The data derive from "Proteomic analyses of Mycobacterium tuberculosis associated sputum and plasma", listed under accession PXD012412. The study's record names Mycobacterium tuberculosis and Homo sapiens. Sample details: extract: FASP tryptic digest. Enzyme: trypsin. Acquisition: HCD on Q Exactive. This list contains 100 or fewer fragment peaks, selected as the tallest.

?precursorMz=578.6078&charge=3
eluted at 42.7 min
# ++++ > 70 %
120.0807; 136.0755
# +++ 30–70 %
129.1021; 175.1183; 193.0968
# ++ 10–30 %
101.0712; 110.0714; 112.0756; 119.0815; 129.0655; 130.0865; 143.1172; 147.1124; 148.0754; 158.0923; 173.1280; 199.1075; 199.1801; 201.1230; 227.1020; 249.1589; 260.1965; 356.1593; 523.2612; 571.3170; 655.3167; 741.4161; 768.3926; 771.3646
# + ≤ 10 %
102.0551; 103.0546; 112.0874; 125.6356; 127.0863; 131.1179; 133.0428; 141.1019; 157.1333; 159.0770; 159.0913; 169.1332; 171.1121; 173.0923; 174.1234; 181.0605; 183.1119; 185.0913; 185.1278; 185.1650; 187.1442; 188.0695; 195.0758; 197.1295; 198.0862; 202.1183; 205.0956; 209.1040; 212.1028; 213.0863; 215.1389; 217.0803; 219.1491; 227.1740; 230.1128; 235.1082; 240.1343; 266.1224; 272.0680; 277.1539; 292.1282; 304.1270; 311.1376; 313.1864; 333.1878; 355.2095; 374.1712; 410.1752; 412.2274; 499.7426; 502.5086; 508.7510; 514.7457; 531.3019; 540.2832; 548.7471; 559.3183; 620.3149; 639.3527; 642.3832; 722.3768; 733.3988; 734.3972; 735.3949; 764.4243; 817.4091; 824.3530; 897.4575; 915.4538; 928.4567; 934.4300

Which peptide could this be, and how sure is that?
TQDTPEFFIDQGHAK
Conf.: 99%
Close rivals: nothing close

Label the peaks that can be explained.
101.0712 [immonium Q], 102.0551 [immonium E], 110.0714 [immonium H], 120.0807 [immonium F], 129.1021 [y1-H2O], 130.0865 [y1-NH3], 147.1124 [y1], 201.1230 [y2-NH3], 202.1183 [a2], 212.1028 [b2-H2O], 213.0863 [b2-NH3], 230.1128 [b2], 266.1224 [int GHA], 355.2095 [y3], 356.1593 [int PEF-H2O], 374.1712 [int PEF], 412.2274 [y4], 523.2612 [y5-NH3], 540.2832 [y5], 655.3167 [y6], 768.3926 [y7], 897.4575 [y8-H2O], 915.4538 [y8]

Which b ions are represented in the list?
b2.

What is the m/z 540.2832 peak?
The ion observed at m/z 540.2832 is y5. It represents the last 5 residues (QGHAK), charge 1+.

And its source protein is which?
BPI fold-containing family B member 1 (BPIFB1, Q8TDL5, Homo sapiens), residues 342 to 356.

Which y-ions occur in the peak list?
y1, y3, y4, y5, y6, y7 and y8.